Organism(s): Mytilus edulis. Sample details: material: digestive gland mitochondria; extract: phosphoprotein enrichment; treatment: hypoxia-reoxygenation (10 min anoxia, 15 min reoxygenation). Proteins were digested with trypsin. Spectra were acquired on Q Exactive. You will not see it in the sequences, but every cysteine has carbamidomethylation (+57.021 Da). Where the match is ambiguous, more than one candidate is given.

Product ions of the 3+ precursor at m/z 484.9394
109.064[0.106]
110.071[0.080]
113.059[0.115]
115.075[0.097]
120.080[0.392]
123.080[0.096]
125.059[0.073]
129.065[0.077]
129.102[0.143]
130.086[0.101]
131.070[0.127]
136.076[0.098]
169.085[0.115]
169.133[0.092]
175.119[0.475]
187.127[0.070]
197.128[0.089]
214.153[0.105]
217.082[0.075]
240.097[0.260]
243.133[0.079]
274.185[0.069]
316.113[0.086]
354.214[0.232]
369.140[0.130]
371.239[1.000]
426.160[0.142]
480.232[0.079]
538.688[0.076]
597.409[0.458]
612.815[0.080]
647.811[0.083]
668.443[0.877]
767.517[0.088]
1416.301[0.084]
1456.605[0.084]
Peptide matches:
* EQEGELVALIPVR (prob. 99%)
PTMs: none
Precursor mass error: -1.4 ppm
Intensity explained: 63%
Source protein: Transmembrane protein 106B (MEDL_59331, A0A8S3UN98)
Species: Mytilus edulis
Observed mass: 1451.796 Da
Residues whose order the peaks leave open: E1-L6
Fragment matches: 371.239 -> y3 | 668.443 -> y6 | 175.119 -> y1 | 597.409 -> y5 | 240.097 -> b2-18 | 354.214 -> y3-17 | 426.160 -> b4-18 | 369.140 -> b3-18 | 169.133 -> PV-28 internal | 197.128 -> PV internal | 767.517 -> y7 | 316.113 -> EGE internal | 243.133 -> EL internal | 274.185 -> y2